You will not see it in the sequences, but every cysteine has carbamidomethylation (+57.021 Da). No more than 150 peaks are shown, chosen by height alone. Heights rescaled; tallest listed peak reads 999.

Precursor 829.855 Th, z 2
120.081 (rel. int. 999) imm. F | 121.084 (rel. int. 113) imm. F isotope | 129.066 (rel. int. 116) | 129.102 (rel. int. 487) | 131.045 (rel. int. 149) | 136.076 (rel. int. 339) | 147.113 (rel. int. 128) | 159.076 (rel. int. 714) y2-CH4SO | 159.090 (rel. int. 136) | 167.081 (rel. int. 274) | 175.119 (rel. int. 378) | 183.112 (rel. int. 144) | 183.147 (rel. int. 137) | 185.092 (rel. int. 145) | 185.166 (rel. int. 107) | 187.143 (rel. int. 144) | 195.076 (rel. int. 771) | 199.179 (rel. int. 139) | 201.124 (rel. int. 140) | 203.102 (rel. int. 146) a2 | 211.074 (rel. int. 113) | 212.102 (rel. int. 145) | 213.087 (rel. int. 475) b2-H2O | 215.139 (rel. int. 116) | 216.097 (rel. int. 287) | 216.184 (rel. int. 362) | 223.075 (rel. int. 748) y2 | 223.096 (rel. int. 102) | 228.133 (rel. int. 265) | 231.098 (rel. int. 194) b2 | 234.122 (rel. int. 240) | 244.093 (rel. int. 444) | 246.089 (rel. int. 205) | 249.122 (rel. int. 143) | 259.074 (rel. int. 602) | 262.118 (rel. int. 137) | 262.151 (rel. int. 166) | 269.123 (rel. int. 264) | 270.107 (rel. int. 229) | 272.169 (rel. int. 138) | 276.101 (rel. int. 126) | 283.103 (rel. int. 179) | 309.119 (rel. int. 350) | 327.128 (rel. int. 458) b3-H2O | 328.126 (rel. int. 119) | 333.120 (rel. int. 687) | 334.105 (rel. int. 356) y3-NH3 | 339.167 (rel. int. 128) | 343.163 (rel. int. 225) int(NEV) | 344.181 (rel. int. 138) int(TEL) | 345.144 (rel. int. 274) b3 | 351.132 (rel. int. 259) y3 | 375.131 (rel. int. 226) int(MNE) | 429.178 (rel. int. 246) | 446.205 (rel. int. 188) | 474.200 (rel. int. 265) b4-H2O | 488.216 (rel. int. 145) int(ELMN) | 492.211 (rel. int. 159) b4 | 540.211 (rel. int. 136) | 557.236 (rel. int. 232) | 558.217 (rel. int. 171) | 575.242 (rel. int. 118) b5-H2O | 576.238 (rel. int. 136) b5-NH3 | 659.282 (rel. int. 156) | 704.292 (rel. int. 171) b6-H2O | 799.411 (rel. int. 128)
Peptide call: ETNFTELMNEVQM[Oxidation]G
Reliability: high, 90%
Modified residues: oxidation on M13
Molecular formula: C68H107N17O27S2
Share of listed intensity explained: 37%
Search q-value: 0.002
Protein: Trigger factor (tig, B4EU52)
Neutral mass: 1657.695 Da

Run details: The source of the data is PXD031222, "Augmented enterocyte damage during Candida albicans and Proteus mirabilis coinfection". Organisms in this study: Candida albicans and Proteus mirabilis HI4320. Experimental condition: strain: HI4320; medium: KBM cell culture medium; treatment: none (unconditioned medium); time: 5 h. Proteins were digested with trypsin. The instrument in this experiment was Q Exactive HF.